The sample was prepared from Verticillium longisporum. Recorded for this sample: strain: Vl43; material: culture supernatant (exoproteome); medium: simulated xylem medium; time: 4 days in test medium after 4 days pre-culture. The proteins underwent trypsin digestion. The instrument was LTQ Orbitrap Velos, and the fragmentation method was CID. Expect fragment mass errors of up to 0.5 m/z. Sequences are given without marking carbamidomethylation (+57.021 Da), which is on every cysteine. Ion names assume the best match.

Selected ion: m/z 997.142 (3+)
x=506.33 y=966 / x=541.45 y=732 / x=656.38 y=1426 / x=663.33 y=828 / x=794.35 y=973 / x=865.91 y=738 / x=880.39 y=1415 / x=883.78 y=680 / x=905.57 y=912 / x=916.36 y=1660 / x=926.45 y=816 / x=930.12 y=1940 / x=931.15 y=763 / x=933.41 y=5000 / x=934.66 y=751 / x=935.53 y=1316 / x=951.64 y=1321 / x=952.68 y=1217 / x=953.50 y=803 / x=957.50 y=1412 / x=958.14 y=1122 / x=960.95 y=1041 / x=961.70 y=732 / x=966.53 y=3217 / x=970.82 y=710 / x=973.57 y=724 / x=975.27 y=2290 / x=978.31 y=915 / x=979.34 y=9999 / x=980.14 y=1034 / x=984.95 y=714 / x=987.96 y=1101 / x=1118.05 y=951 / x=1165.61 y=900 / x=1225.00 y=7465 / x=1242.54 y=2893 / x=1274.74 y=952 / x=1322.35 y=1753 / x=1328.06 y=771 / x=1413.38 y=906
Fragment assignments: 656.38 (y5) | 1165.61 (y11) | 663.33 (y12++ +C) | 794.35 (y14++ +FD) | 880.39 (y16++ +AT) | 1225.00 (y23++) | 1274.74 (y24++ +V) | 541.45 (b5) | 961.70 (b18++) | 1118.05 (b22++) | 1322.35 (y25-H2O++) | 987.96 (b19-H2O++) | 1413.38 (b27-H2O++)
Likeliest peptide: TVQIVPGN[Deamidated]GYSIATFDCPAGNAVSFQM[Oxidation]K [75%]
Observed mass: 2988.404 Da